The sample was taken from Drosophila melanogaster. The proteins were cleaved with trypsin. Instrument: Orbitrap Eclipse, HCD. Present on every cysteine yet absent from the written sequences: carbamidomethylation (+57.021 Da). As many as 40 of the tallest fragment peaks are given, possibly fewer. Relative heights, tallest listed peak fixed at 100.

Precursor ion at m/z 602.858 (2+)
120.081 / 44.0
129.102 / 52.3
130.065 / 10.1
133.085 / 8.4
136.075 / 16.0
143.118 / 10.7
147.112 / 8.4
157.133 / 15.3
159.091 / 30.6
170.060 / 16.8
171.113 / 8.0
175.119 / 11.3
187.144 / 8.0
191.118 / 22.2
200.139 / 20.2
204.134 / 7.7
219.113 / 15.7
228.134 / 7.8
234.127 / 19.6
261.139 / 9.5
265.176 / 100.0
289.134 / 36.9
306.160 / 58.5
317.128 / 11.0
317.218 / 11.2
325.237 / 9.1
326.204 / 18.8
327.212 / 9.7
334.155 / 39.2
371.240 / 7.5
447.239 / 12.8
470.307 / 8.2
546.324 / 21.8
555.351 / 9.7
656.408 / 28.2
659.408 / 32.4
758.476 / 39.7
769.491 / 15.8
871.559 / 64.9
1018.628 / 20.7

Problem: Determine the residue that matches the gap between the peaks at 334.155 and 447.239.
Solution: Observed difference: 113.084. Matching residue: leucine or isoleucine (L/I). Residue mass: 113.084.

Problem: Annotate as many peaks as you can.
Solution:
y1	147.112
y2	204.134
y3	317.218
y5	546.324
y6	659.408
y7	758.476
y8	871.559
y9	1018.628
b2	334.155
b3	447.239
y1-18	129.102
a2	306.160
LG-28 internal	143.118
LG internal	171.113
imm F	120.081
imm W	159.091

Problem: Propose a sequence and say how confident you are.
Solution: WFLVITQLGK [very high]